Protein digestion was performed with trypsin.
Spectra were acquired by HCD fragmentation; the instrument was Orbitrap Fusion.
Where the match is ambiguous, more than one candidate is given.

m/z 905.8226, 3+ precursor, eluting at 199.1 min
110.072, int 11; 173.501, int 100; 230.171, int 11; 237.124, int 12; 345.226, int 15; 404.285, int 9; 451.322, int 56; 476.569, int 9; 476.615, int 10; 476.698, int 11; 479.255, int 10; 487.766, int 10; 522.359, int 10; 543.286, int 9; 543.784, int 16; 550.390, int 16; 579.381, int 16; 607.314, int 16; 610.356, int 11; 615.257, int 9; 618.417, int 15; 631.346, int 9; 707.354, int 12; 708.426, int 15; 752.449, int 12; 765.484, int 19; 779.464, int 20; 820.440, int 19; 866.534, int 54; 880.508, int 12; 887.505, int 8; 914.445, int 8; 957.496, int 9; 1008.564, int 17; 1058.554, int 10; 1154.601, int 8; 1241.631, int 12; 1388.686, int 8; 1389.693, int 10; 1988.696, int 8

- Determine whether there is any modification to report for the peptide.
  Yes, the following: a TMTpro tag on the N-terminus, carbamidomethylation on C13 and a TMTpro tag on K22.

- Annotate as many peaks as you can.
  y1 +K(tmtpro) 451.32; y2 +A 522.36; y3 +G 579.38; y4 +E 708.43; y5 +A 779.46; y6 +T 880.51; y8 +GA 1008.56; b1 +(tmtpro)-V 404.29; b3 +TL 618.42; b4 +F 765.48; b5 +T 866.53

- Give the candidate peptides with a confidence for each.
  (tmtpro)-VTLFTPQGATGGC(cam)IGATAEGAK(tmtpro)
Reliability: 99%
Other possibilities: none found
Another precursor seems to contribute: (tmtpro)-DGETIHQQLAQMGDLEAIDVAR, 3+, precursor 905.47. Ions: y3 345.23; b4 707.35; b5 820.44; b6 957.50; y10 1058.55; y13 1388.69